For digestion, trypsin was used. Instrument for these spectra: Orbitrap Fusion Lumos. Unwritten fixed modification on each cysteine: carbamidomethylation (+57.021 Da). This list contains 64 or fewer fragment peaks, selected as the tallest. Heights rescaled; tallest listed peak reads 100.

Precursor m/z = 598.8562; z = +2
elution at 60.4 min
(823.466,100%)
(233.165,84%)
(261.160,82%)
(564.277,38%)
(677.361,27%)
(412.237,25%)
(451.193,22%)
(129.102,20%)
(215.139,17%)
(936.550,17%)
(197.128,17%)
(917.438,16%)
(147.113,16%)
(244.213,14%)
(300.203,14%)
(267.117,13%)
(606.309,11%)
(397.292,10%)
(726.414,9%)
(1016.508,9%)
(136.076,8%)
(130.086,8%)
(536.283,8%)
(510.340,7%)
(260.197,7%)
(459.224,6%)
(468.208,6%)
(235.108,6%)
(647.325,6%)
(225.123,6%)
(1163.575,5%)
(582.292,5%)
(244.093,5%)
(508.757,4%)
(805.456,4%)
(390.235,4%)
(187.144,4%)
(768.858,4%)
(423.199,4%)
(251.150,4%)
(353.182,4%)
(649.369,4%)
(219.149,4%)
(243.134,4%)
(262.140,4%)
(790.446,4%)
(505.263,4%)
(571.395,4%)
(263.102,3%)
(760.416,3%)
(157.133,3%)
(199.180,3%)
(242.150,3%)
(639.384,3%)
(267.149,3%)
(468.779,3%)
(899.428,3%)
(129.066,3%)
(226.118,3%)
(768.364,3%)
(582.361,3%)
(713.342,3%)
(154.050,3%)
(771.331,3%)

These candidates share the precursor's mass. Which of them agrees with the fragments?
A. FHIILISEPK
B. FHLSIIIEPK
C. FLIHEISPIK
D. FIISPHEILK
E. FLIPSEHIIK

Choice E (FLIPSEHIIK). The number of matched b and y ions is 1 for A, 1 for B, 7 for C, 8 for D and 10 for E.

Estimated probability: 99%
Fragment matches: 147.113 y1 +K, 260.197 y2 +I, 510.340 y4 +HI, 639.384 y5 +E, 726.414 y6 +S, 823.466 y7 +P, 412.237 y7^2, 936.550 y8 +I, 468.779 y8^2, 261.160 b2 +FL, 129.102 y1-H2O, 130.086 y1-NH3, 805.456 y7-H2O, 233.165 a2, 251.150 internal HI, 451.193 internal PSEH, 564.277 internal PSEHI, 677.361 internal PSEHII